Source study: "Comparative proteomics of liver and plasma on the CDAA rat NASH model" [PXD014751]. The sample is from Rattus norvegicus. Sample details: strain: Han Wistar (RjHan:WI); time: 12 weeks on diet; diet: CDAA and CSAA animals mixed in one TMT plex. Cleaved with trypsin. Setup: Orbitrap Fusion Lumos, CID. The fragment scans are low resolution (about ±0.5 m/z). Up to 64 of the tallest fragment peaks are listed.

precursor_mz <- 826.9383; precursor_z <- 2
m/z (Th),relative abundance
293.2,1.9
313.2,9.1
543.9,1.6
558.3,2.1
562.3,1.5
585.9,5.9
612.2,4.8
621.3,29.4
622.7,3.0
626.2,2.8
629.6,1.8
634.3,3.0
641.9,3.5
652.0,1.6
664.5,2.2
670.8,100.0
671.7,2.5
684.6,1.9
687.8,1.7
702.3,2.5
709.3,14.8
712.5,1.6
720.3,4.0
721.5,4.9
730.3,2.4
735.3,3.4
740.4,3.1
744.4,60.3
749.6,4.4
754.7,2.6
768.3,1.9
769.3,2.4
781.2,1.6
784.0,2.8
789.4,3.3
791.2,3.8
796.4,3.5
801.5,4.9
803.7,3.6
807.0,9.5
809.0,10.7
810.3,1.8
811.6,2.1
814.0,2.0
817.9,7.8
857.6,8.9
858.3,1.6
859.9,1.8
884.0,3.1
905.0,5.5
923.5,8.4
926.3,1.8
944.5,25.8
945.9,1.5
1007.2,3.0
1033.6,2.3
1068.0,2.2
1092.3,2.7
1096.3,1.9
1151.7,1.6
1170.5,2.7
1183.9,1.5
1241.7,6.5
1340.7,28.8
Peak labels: [(313.2, "y2"), (612.2, "y5"), (709.3, "y6"), (796.4, "y7"), (558.3, "b3"), (744.4, "b5"), (857.6, "b6"), (944.5, "b7"), (1170.5, "b9"), (1241.7, "b10"), (1340.7, "b11"), (817.9, "p-H2O²⁺")]
Likeliest peptide: [+229.1629]-LQSGELSPEAVFF
Assignment confidence: almost certain
Mods: a TMT 6/10/11-plex tag on the N-terminus
Calculated mass: 1651.8660 Da
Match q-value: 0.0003
Source protein: Fatty-acid amide hydrolase 1 (Faah, P97612)
Location: 86-98
Organism: Rattus norvegicus
Cleavage: one end was not made by the enzyme